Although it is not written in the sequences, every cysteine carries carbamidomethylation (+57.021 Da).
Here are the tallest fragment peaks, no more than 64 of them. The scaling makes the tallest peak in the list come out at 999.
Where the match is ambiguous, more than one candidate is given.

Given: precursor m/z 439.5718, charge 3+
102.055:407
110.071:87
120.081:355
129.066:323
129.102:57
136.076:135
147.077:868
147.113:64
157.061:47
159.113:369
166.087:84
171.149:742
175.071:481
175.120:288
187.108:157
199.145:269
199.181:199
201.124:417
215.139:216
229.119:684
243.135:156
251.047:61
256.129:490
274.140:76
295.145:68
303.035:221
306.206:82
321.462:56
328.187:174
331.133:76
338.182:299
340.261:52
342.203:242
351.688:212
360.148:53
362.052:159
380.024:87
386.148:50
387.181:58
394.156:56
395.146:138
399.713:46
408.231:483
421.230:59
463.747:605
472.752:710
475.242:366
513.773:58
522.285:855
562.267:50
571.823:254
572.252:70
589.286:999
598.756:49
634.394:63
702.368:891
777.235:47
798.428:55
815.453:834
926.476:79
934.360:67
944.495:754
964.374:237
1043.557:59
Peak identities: 175.120 y1, 338.182 y2, 475.242 y3, 589.286 y4, 295.145 y4²⁺, 702.368 y5, 351.688 y5²⁺, 815.453 y6, 408.231 y6²⁺, 944.495 y7, 472.752 y7²⁺, 1043.557 y8, 522.285 y8²⁺, 571.823 y9²⁺, 175.071 b2, 274.140 b3, 572.252 y4-NH3, 798.428 y6-NH3, 399.713 y6-NH3²⁺, 926.476 y7-H2O, 463.747 y7-H2O²⁺, 513.773 y8-NH3²⁺, 157.061 b2-H2O, 256.129 b3-H2O, 147.077 a2, 159.113 int. SV-CO, 171.149 int. VV-CO, 187.108 int. SV, 199.145 int. VV, 201.124 int. VE-CO, 215.139 int. EL-CO, 229.119 int. VE, 243.135 int. EL, 328.187 int. VVE, 342.203 int. VEL, 102.055 immonium E, 110.071 immonium H, 136.076 immonium Y
Best candidate: SSVVELINHYR
Match confidence: almost certain
Could also be: none
Mods: none | Chemical formula: C58H93N17O18 | Theoretical neutral mass: 1315.6884 Da | Precursor error: +3.9 ppm

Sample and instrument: Source species: Homo sapiens. Experimental condition: extract: multidrug inhibitor bead kinase enrichment; method: 2 m monolithic silica-C18 column, Q Exactive. Precursor fragmentation: HCD.